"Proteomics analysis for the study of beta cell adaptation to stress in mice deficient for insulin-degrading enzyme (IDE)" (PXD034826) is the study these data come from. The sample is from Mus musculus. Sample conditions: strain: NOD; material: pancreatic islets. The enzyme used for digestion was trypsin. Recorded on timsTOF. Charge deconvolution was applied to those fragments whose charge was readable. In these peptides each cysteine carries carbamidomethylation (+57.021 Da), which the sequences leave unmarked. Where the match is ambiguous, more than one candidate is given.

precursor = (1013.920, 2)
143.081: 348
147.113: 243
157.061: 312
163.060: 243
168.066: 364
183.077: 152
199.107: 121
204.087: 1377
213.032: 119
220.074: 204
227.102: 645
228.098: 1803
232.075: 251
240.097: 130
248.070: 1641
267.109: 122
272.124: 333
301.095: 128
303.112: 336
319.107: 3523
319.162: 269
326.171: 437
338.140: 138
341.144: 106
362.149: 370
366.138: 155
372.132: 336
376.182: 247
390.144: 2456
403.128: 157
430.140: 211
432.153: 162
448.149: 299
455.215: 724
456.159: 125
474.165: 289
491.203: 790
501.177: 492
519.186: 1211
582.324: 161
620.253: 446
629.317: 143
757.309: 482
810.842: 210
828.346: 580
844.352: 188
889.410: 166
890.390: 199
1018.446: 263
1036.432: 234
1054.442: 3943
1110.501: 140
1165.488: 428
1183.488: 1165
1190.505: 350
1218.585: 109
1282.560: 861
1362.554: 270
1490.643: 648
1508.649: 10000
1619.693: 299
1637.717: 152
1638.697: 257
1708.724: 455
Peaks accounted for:
147.11 → y1
319.16 → y3
491.20 → y5
620.25 → y6
757.31 → y7
828.35 → y8
1054.44 → y10
1183.49 → y11
1282.56 → y12
1508.65 → y14
1708.72 → y16
890.39 → y17 2+
248.07 → b2
319.11 → b3
390.14 → b4
519.19 → b5
844.35 → b8
1036.43 → y10-H2O
1165.49 → y11-H2O
1490.64 → y14-H2O
1619.69 → y15-H2O
810.84 → y15-NH3 2+
301.10 → b3-H2O
372.13 → b4-H2O
501.18 → b5-H2O
220.07 → a2
362.15 → a4
143.08 → int(AA)
199.11 → int(EP-CO)
227.10 → int(EP)
232.08 → int(CA)
267.11 → int(HE)
272.12 → int(AAE)
303.11 → int(CAA)
326.17 → int(PEV)
432.15 → int(CAAE)
455.22 → int(EPEV)
Top candidate: SCAAEPEVEPEAHEGDGDK
Posterior probability: 99%
Mods: only the fixed ones; Elemental formula: C81H123N23O36S; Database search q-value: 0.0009; Source protein: Hepatoma-derived growth factor (Hdgf, P51859); Organism: Mus musculus